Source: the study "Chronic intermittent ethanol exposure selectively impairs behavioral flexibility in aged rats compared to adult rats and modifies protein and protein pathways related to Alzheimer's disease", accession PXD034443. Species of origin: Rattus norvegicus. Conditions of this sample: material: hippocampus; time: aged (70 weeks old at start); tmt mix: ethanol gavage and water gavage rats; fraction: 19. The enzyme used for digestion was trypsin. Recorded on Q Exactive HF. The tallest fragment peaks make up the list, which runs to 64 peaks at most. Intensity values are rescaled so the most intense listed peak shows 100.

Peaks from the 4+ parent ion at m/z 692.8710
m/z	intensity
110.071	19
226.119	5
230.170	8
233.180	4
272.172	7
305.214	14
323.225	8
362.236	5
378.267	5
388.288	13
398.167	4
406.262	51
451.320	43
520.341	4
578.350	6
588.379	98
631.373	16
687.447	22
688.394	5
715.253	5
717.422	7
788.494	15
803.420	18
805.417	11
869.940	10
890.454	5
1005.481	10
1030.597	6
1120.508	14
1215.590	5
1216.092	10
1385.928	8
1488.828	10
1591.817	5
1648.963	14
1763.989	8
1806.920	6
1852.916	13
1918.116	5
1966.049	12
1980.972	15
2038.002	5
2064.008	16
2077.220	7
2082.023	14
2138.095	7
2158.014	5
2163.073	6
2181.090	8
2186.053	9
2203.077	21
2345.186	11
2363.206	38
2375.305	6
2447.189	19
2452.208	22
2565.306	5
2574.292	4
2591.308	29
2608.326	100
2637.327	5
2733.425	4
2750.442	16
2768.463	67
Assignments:
110.071,imm. H
226.119,internal-PQ
305.214,cleaved tag
378.267,a1
398.167,internal-PQGD
406.262,b1
451.320,y1
588.379,y2
631.373,b3
687.447,y3
688.394,b4
788.494,y4
803.420,b5
805.417,b10(2+)
869.940,b11(2+)
890.454,b6
1005.481,b7
1030.597,y6
1120.508,b8
1591.817,b10-H2O
1648.963,y9
1763.989,y10
1852.916,b12
1966.049,y12
1980.972,b13
2064.008,b14-H2O
2082.023,b14
2138.095,y14
2163.073,b15-H2O
2181.090,b15
2345.186,y16-H2O
2363.206,y16
2768.463,p
Candidate: (tmtpro)-TPQGDSDDGK(tmtpro)ENQTVHK(tmtpro) (high, 99%)
PTMs: a TMTpro tag on the N-terminus, a TMTpro tag on K10 and a TMTpro tag on K17 | Formula: C98[13C]21H193N27[15N]6O41 | Theoretical neutral mass: 2767.4558 Da | Mass error: -0.3 ppm | Intensity explained: 62% | Backbone bonds with an ion: 14 of 16 | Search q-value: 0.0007 | Protein: Glutaminase kidney isoform, mitochondrial (Gls, P13264) | Protein's organism: Rattus norvegicus | Neutral mass: 2767.455 Da | Specificity: one end was not made by the enzyme | Residues whose order the peaks leave open: P2-Q3, G9-K10